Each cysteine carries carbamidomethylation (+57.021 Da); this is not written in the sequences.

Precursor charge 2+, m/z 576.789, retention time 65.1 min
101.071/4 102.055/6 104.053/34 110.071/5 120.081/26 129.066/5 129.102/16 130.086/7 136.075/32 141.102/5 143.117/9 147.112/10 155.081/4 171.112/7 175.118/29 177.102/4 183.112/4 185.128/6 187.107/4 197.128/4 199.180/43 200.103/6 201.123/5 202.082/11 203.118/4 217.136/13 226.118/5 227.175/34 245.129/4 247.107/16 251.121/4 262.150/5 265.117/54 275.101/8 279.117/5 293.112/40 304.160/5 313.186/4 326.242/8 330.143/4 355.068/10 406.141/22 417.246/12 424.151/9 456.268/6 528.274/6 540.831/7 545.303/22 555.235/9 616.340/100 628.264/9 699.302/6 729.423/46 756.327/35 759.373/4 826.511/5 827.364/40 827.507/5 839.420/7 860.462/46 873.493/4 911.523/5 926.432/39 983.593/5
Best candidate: EYMIAQIER, probability 99%
Chemical formula: C50H81N13O16S
Calculated monoisotopic mass: 1151.5645 Da
Cleavages seen: 7 of 8
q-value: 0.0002
Measured neutral mass: 1151.563 Da
Order taken from the database: E1-Y2
Interpreted peaks: {"175.12": "y1", "304.16": "y2", "417.25": "y3", "545.30": "y4", "616.34": "y5", "729.42": "y6", "860.46": "y7", "293.11": "b2", "424.15": "b3", "528.27": "y4-NH3", "275.10": "b2-H2O", "406.14": "b3-H2O", "102.06": "a1", "265.12": "a2", "185.13": "internal IA", "200.10": "internal AQ", "217.14": "internal MI-CO", "245.13": "internal MI", "313.19": "internal IAQ", "101.07": "immonium Q", "104.05": "immonium M", "136.08": "immonium Y"}

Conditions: The biological source of the sample is Marchantia polymorpha. Sample conditions: run type: fraction series; material: thallus with rhizoids; pooled conditions: Tak-1, Tak-2, Mpfer-1, Mpmri-1; extract: strong cation exchange fractionation; fraction: SCX fraction 7. Digestion: trypsin. Fragmentation by HCD; spectra measured on Q Exactive Plus.